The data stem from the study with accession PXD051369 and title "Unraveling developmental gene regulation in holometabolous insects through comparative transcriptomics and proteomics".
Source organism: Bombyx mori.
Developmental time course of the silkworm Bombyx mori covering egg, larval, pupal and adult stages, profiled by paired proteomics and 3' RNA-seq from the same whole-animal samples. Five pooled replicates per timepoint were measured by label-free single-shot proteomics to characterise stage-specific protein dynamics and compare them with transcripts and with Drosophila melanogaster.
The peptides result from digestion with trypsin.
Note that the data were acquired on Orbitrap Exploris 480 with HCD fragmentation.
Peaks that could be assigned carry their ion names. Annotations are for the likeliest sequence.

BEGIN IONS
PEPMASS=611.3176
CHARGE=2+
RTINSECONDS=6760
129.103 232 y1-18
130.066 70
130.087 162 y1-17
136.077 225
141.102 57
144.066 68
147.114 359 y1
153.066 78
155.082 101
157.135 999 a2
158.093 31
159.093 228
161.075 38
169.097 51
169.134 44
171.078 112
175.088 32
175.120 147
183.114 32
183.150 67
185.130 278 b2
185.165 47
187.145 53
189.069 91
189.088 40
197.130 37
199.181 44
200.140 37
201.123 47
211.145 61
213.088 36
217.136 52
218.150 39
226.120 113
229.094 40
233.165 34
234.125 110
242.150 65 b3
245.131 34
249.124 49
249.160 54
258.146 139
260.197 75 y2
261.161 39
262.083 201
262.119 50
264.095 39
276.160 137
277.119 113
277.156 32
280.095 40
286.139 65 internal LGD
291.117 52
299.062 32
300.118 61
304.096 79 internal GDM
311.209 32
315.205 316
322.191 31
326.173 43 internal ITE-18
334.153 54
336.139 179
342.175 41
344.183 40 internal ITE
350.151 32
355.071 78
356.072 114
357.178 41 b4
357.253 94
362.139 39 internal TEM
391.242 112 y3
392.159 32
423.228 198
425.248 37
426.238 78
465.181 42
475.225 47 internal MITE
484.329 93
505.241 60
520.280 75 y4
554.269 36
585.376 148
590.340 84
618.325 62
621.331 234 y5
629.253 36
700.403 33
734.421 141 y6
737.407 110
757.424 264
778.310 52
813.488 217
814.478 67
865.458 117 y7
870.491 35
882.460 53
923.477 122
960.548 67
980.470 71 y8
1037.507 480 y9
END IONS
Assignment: ALGDMITEMLK
Posterior probability: 0.99
Modifications: none; Chemical formula: C52H92N12O17S2; Theoretical neutral mass: 1220.6145 Da; Precursor mass error: +5.0 ppm; Share of listed intensity explained: 38%; Protein match: Alanine--glyoxylate aminotransferase 2, mitochondrial (A0A8R1WNA8); Location: 814-824; Species: Bombyx mori; Precursor neutral mass: 1220.621 Da